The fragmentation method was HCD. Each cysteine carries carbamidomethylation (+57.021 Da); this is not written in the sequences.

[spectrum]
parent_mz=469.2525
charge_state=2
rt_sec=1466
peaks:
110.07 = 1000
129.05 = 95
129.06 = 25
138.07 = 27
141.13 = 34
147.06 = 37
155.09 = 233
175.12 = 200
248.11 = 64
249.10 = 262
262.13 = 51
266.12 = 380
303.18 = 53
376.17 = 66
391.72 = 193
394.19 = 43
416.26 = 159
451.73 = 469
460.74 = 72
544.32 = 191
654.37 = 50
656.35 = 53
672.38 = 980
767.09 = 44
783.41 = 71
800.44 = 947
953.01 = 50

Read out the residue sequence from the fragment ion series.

From precursor m/z 469.2525 and charge 2+, the neutral mass comes to 936.490 Da.

The y ions, taken from the C-terminus, build up from water plus a proton (19.018):
y1 175.12: +156.10 = R
y2 303.18: +128.06 = Q
y3 416.26: +113.08 = L/I
y4 544.32: +128.06 = Q
y5 672.38: +128.06 = Q
y6 800.44: +128.06 = Q
From the last y ion to the whole peptide (MH+): 137.06 = H

Series: b; read from: N-terminus; start: a proton (1.007):
b2 266.12: +265.11 = tentatively H + Q, order unknown
b3 394.19: +128.07 = Q

The peptide assignment is HQQQLQR, for which the calculated mass is 936.489 Da. The mass differences alone cannot distinguish L from I.

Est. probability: 0.99
Fragment matches:
* 175.12 = y1
* 303.18 = y2
* 416.26 = y3
* 544.32 = y4
* 672.38 = y5
* 800.44 = y6
* 266.12 = b2
* 394.19 = b3
* 783.41 = y6-17
* 248.11 = b2-18
* 249.10 = b2-17
* 376.17 = b3-18
* 460.74 = precursor-17(2+)
* 110.07 = imm H